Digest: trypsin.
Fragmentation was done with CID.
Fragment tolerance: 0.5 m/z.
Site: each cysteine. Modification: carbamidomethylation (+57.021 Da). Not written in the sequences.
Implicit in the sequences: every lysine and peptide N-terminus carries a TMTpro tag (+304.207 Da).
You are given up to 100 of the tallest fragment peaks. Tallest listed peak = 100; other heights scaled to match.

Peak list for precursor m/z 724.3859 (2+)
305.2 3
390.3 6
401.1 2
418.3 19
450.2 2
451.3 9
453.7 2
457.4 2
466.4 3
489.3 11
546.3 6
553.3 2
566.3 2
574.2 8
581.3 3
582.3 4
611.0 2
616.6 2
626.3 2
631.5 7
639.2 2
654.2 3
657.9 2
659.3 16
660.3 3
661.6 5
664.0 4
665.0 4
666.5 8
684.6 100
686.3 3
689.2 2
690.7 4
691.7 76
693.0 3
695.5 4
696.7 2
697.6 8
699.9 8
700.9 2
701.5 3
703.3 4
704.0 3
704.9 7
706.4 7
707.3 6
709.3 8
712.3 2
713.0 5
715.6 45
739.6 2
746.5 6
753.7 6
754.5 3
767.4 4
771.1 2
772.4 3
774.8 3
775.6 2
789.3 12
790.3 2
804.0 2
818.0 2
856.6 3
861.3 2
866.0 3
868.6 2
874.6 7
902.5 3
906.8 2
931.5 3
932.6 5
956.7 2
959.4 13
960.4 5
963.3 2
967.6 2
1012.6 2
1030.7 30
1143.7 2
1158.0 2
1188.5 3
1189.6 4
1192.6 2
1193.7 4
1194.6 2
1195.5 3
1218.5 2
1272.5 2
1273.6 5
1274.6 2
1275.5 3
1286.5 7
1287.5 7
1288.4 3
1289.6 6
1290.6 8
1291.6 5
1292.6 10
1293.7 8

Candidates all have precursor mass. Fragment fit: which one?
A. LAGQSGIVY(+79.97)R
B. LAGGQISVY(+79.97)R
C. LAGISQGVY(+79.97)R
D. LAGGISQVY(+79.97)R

C - LAGISQGVY(+79.97)R. A count of matched b and y ions gives 10 for A, 9 for B, 14 for C and 9 for D.

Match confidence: 99%
Fragment ions: 390.3: a1; 401.1: y2-NH3; 418.3: b1; 489.3: b2; 546.3: b3; 574.2: y4; 631.5: a4; 659.3: b4; 660.3: b4 isotope; 715.6: parent-H2O 2+; 746.5: b5; 772.4: y6-NH3; 789.3: y6; 790.3: y6 isotope; 856.6: b6-H2O; 874.6: b6; 902.5: y7; 931.5: b7; 959.4: y8; 960.4: y8 isotope; 1030.7: b8; 1273.6: b9; 1274.6: b9 isotope